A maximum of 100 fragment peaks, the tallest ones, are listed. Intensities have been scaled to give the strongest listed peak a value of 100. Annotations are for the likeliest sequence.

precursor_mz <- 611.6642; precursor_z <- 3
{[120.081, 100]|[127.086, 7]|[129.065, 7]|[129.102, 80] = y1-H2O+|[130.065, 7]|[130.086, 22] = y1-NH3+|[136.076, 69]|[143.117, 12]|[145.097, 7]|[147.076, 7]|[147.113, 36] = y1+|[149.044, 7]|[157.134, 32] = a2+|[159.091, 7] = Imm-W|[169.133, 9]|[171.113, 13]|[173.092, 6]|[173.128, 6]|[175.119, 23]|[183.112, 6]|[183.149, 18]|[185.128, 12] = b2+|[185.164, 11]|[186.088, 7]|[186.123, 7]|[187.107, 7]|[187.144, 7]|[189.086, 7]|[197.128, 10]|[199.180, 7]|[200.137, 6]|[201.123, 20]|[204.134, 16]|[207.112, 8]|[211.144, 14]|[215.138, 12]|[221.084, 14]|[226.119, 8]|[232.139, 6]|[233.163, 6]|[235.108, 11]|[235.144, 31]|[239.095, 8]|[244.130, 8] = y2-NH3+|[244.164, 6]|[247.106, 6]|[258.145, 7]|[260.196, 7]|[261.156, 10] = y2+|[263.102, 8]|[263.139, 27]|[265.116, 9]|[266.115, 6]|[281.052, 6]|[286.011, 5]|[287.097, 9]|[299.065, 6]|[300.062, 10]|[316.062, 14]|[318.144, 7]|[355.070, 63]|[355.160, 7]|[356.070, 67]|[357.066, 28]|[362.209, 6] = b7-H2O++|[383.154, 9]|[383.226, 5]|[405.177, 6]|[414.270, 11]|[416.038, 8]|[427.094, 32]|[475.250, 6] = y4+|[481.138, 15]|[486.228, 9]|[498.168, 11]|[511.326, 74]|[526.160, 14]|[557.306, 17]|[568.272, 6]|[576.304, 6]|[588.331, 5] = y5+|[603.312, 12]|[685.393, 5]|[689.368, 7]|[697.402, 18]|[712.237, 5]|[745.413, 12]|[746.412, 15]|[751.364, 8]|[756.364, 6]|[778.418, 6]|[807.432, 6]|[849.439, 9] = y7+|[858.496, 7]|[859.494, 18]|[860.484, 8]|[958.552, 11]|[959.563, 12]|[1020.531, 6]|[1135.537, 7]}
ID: AIALKDEAATAW[+3.9949]LDVNK (prob. 0.35)

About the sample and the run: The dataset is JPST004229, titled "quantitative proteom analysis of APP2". Organism of origin: Arabidopsis thaliana. The study examines how Rubisco large subunit (RbcL) in Arabidopsis is processed at its N-terminus by chloroplast aminopeptidases (MetAP1C, AMPP2) and the acetyltransferase GNAT7. It asks how disrupting this pathway affects Rubisco assembly, stimulation and stability. This dataset is a quantitative proteome analysis related to AMPP2. The sample was digested using trypsin. Instrument and fragmentation method: Orbitrap Exploris 480, HCD.